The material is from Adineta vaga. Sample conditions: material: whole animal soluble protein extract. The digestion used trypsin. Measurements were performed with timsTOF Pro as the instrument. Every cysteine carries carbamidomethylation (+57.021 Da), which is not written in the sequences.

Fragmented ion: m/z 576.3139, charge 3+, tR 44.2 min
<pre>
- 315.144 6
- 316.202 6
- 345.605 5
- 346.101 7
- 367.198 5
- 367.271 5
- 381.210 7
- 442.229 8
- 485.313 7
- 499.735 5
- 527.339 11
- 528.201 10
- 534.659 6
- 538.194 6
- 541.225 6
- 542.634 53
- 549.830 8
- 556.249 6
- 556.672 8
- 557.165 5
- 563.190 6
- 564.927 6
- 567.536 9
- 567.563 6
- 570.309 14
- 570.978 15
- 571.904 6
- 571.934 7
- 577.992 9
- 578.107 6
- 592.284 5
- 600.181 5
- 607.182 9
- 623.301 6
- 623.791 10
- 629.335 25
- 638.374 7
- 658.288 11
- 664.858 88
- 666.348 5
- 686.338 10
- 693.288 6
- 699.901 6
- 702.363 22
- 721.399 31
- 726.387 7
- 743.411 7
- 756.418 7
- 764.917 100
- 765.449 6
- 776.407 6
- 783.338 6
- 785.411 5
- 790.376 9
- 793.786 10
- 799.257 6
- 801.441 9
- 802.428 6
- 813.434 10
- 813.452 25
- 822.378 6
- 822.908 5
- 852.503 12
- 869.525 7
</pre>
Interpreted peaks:
527.34	y4
869.53	y7 +TLQ
629.34	y10²⁺ +CEV
664.86	y11²⁺ +A
721.40	y12²⁺ +L
764.92	y13²⁺ +S
813.45	y14²⁺ +P
542.63	y14³⁺
638.37	y5-NH3
852.50	y7-NH3
381.21	b4-H2O
570.31	precursor-H2O³⁺
658.29	internal-PSLACE
Proposed sequence: TPSLACEVTLQPVRR
ID confidence: 0.99
Modifications: only the fixed ones; Calculated mass: 1725.9196 Da; Precursor mass error: +0.2 ppm; Intensity explained: 51%; Cleavages seen: 7 of 14; Order not shown by the fragments: C6-V8, T9-Q11, P12-R15